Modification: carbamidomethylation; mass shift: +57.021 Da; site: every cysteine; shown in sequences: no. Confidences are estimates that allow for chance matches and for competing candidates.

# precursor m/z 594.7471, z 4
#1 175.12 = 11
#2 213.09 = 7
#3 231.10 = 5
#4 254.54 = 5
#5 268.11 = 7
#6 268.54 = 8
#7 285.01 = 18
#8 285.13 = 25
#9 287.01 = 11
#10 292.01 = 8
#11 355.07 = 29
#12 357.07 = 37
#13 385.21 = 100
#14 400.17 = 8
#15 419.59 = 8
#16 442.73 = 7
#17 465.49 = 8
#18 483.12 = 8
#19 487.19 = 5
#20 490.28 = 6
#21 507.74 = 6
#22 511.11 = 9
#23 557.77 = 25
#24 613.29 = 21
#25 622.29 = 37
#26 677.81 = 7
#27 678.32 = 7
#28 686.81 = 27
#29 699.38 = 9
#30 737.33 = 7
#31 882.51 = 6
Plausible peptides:
* FHDSEGDDTEETEDYRQFR - 99%
Modified residues: none | Molecular formula: C99H138N28O41 | Mass error: +0.8 ppm | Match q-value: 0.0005 | Observed mass: 2374.959 Da | Stretches of unproven order: F1-H2, E5-D8, T12-E13, Y15-F18
Fragment matches: y1 at 175.12, internal-TE-H2O at 213.09, internal-TE at 231.10, b2 at 285.13, y5²⁺ at 385.21, b3 at 400.17, y6²⁺ at 442.73, b4 at 487.19, y8²⁺ at 557.77, y9-H2O²⁺ at 613.29, y9²⁺ at 622.29, y10-H2O²⁺ at 677.81, y10²⁺ at 686.81, y11²⁺ at 737.33

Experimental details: The sample was prepared from Rattus norvegicus. Proteomics of TRBP immunoprecipitates from rat primary neurons at 7 days in vitro, to find TRBP-interacting RNA-binding proteins. The study links TRBP to microRNA sorting into extracellular vesicles. Only TRBP immunoprecipitation runs are shown here. Experimental condition: material: primary embryonic neurons; time: 7 days in vitro; treatment: TRBP antibody immunoprecipitation. The protease used was trypsin. Instrument = Q Exactive Plus.